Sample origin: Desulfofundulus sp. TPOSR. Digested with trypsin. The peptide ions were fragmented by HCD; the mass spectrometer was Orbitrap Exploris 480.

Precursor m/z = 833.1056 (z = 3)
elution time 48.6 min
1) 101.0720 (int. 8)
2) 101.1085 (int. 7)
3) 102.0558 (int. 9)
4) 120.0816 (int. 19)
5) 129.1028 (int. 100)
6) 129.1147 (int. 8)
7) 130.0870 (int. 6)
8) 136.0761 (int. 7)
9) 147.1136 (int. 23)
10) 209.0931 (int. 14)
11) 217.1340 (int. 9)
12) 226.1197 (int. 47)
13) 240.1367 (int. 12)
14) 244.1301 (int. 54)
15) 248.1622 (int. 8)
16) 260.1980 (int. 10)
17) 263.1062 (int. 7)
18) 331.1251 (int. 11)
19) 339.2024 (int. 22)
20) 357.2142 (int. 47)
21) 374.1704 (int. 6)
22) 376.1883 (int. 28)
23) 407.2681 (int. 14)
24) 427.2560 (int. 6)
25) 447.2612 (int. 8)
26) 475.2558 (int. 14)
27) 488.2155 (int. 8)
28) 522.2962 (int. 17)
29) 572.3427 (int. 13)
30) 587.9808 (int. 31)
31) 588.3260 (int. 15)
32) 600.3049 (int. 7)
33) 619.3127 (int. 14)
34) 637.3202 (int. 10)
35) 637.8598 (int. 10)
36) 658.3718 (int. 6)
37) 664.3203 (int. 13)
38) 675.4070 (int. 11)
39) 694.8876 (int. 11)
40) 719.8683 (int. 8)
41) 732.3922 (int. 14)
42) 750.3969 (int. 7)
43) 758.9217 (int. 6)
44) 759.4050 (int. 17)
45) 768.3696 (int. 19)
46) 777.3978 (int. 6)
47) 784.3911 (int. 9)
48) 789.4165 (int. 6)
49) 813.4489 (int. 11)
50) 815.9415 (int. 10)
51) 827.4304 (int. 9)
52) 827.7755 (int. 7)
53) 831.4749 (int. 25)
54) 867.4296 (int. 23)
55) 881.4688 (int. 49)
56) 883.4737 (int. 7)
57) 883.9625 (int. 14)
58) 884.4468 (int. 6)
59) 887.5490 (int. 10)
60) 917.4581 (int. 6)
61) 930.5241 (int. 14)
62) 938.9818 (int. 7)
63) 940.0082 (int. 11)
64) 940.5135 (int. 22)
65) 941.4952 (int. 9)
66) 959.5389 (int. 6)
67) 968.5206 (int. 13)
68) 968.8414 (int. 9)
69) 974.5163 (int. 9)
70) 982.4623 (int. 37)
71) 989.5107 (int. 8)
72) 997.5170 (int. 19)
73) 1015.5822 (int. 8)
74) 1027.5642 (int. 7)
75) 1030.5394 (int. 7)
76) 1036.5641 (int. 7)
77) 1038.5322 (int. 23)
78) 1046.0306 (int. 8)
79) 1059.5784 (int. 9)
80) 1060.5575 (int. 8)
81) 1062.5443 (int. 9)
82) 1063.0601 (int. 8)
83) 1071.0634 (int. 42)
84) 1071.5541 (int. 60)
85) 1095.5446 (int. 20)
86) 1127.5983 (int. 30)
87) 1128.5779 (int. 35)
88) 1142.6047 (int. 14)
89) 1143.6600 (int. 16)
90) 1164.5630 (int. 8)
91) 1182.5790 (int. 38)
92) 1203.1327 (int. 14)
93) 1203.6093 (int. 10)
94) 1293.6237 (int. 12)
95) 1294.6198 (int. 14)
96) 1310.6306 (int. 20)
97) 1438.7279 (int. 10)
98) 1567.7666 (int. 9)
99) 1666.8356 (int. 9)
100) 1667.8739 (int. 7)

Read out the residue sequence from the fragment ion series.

The neutral mass is 2496.295 Da for the 3+ precursor at m/z 833.1056.

The y-ion series, read from the C-terminus, with a start of 19.018 (water plus a proton):
y1 147.1136: +128.0958 = K
y2 260.1980: +113.0844 = L/I
y3 407.2681: +147.0701 = F
y4 522.2962: +115.0281 = D
y5 637.3202: +115.0240 = D
y6 768.3696: +131.0494 = M
y7 867.4296: +99.0600 = V
y8 982.4623: +115.0327 = D
y9 1095.5446: +113.0823 = L/I
y10 1182.5790: +87.0344 = S
y11 1310.6306: +128.0516 = Q
y12 1438.7279: +128.0973 = K
y13 1567.7666: +129.0387 = E
y14 1666.8356: +99.0690 = V
Remaining mass between the last y ion and MH+: 830.47 = a gap, left open

Series: b; read from: N-terminus; start: a proton (1.007):
b2 244.1301: +243.1228 = possibly D + K, or R + S
b3 357.2142: +113.0841 = L/I
b5 619.3127: +262.0985 = possibly D + F, or M + M
b6 732.3922: +113.0795 = L/I
b7 831.4749: +99.0827 = V
b8 930.5241: +99.0492 = V
b9 1059.5784: +129.0543 = E

From these steps alone: <gap 243.1228>L<gap 262.0985>LVVEKQSLDVMDDFLK. L = Leu or Ile.

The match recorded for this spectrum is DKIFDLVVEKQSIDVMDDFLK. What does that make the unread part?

243.1228: DK, 243.122 by calculation
262.0985: FD, 262.095 by calculation
Total: 2496.282 Da calculated, 2496.295 Da from the precursor.

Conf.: 0.99
Matched peaks: 101.0720 imm Q, 101.1085 imm K, 102.0558 imm E, 120.0816 imm F, 129.1028 y(1)-H2O, 130.0870 y(1)-NH3, 147.1136 y(1), 226.1197 b(2)-H2O, 244.1301 b(2), 260.1980 y(2), 263.1062 internal FD, 339.2024 b(3)-H2O, 357.2142 b(3), 376.1883 internal IFD, 407.2681 y(3), 427.2560 internal DLVV, 475.2558 internal FDLV, 522.2962 y(4), 619.3127 b(5), 637.3202 y(5), 658.3718 b(11)²⁺, 719.8683 y(12)²⁺, 732.3922 b(6), 768.3696 y(6), 784.3911 y(13)²⁺, 813.4489 b(7)-H2O, 815.9415 b(14)²⁺, 827.4304 precursor-NH3³⁺, 831.4749 b(7), 867.4296 y(7), 883.4737 y(15)²⁺, 930.5241 b(8), 940.0082 y(16)²⁺, 940.5135 y(16)²⁺ iso1, 982.4623 y(8), 997.5170 y(17)²⁺, 1046.0306 b(18)²⁺, 1059.5784 b(9), 1062.5443 y(18)-NH3²⁺, 1071.0634 y(18)²⁺, 1095.5446 y(9), 1127.5983 y(19)²⁺, 1164.5630 y(10)-H2O, 1182.5790 y(10), 1293.6237 y(11)-NH3, 1294.6198 y(11)-NH3 iso1, 1310.6306 y(11), 1438.7279 y(12), 1567.7666 y(13), 1666.8356 y(14)